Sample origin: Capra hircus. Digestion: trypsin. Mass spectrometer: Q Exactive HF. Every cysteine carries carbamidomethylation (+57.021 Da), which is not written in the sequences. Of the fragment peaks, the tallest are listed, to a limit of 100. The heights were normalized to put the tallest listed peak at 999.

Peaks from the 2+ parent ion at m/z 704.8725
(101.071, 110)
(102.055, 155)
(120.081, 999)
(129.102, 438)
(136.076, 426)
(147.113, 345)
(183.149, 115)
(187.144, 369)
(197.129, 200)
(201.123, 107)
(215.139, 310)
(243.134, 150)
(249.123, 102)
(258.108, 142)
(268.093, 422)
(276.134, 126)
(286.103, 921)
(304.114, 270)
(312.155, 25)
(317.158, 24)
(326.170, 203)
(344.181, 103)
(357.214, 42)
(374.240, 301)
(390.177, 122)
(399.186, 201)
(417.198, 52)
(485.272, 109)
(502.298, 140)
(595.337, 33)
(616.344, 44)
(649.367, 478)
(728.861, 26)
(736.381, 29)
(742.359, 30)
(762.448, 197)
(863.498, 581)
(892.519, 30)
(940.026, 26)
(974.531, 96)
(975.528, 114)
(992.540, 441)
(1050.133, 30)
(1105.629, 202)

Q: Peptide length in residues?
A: The peptide has 12 residues.

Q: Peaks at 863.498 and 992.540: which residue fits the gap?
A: Subtraction gives 129.042, which matches the residue mass of glutamate (E) (129.043).

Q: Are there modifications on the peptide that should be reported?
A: None.

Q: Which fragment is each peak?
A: {"y1 +K": 147.113, "y3 +NL": 374.240, "y4 +Q": 502.298, "y5 +F": 649.367, "y6 +I": 762.448, "y7 +T": 863.498, "y8 +E": 992.540, "y9 +L": 1105.629, "b3 +DST": 304.114, "b4 +L": 417.198, "y1-H2O": 129.102, "y3-NH3": 357.214, "y4-NH3": 485.272, "y8-H2O": 974.531, "b3-H2O": 286.103, "b4-H2O": 399.186, "b7-H2O": 742.359, "internal TL-CO": 187.144, "internal TL-H2O": 197.129, "internal TL": 215.139, "internal LE": 243.134, "internal FQ": 276.134, "internal TLE-H2O": 326.170, "internal TLE": 344.181, "internal FQN": 390.177, "Imm-Q": 101.071, "Imm-E": 102.055, "Imm-F": 120.081, "y8-H2O iso1": 975.528}

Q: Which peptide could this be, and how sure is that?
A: DSTLETIFQNLK (confident)

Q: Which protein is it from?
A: Lipid-binding serum glycoprotein N-terminal domain-containing protein (LOC102170799, A0A452FIU2), residues 45 to 56 (other genes whose proteins hold it: 2).

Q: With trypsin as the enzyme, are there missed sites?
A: There are none.

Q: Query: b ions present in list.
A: b3 and b4.